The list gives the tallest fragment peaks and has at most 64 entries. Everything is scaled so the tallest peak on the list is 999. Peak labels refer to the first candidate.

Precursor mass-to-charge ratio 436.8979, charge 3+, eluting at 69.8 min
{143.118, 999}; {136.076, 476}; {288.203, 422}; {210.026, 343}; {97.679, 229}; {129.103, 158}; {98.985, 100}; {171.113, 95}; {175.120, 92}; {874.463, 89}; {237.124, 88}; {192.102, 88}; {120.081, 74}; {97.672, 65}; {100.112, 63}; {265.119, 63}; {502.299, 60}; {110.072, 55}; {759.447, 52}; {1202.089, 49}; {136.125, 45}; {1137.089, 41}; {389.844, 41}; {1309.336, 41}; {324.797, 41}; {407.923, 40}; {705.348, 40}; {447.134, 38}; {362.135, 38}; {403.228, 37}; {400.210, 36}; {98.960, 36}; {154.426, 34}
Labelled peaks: 175.120 (y1 +R) | 288.203 (y2 +L) | 403.228 (y3 +D) | 502.299 (y4 +V) | 874.463 (y7 +DEK) | 171.113 (b2 +GI) | 143.118 (a2) | 237.124 (internal YT-CO) | 265.119 (internal YT) | 136.076 (imm(Y))
First choice: GIYTDEKVDLR, very high
Chemical formula: C57H93N15O20
Monoisotopic mass: 1307.6721 Da
Matched intensity: 58%
Bond coverage: 6 of 10
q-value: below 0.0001
Taxon: Leishmania tarentolae
Precursor neutral mass: 1307.672 Da
Stretches of unproven order: G1-I2, Y3-T4, D5-K7

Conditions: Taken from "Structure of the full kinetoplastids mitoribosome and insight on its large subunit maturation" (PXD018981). The study's record names Leishmania tarentolae and Trypanosoma cruzi cruzi. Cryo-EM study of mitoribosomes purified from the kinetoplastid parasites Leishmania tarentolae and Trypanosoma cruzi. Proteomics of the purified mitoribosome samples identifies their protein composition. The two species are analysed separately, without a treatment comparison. The digesting enzyme was trypsin. Fragmentation by HCD; spectra measured on Q Exactive.